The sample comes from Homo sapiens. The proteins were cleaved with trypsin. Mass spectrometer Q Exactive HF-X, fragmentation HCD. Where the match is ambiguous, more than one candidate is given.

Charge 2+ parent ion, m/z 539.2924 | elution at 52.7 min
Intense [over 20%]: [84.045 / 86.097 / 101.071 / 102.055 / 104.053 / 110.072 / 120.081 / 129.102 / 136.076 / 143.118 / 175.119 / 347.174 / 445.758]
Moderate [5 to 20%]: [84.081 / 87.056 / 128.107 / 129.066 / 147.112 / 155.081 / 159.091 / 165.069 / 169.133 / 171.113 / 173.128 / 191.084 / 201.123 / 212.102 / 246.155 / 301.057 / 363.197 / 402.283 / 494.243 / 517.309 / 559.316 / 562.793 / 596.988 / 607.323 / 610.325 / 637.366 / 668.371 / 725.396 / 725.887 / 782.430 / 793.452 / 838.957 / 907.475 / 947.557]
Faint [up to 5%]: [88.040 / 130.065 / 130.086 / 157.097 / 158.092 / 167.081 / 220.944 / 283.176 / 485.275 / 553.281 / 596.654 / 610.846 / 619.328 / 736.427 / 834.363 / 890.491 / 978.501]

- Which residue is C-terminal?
  The residue is lysine (K).

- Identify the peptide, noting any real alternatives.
  VANSVLFPCK
Estimated confidence: 99%

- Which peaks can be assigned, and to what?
  84.081 [imm. K-NH3] | 86.097 [imm. L/I] | 87.056 [imm. N] | 120.081 [imm. F] | 129.102 [y1-H2O] | 130.086 [y1-NH3] | 143.118 [a2] | 147.112 [y1] | 171.113 [b2] | 347.174 [y3] | 494.243 [y4] | 607.323 [y5] | 907.475 [y8] | 978.501 [y9]

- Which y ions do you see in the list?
  y1, y3, y4, y5, y8 and y9.

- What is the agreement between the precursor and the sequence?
  Theory gives m/z 539.2917; the error is then +1.3 ppm.